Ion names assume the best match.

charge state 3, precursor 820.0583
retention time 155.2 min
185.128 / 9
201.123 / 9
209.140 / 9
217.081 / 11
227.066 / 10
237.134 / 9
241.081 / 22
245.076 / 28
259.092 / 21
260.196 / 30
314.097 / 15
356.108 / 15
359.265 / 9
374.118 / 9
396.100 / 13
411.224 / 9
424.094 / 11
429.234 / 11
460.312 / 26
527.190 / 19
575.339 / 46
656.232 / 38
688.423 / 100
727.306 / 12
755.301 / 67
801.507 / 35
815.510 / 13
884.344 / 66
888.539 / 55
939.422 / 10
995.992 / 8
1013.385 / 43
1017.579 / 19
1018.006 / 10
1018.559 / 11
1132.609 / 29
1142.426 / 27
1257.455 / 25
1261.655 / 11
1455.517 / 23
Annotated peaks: {"y2": 260.196, "y3": 359.265, "y4": 460.312, "y5": 575.339, "y6": 688.423, "y7": 801.507, "y8": 888.539, "y9": 1017.579, "y10": 1132.609, "y11": 1261.655, "b2": 185.128, "b10": 939.422, "internal EED-H2O": 356.108, "internal EED": 374.118, "internal SILD": 429.234, "internal PPGCGD": 527.190}
Leading candidate: AIPPGCGDEVEEEDESILDTVIK (confidence 0.99)
Monoisotopic mass: 2457.1469 Da
Share of listed intensity explained: 46%
Source protein: Complexin-1 (CPLX1, H9FP10)
Location: 100-122

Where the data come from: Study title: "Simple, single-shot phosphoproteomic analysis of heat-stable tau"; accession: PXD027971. Organisms in this study: Macaca mulatta and Rattus norvegicus. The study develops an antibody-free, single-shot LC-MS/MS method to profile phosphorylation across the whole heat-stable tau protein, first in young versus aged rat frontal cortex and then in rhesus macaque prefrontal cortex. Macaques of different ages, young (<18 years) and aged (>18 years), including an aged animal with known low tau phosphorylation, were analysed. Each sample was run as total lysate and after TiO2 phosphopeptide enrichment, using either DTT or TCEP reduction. Proteins were proteolysed with trypsin. Note that the instrument was Q Exactive.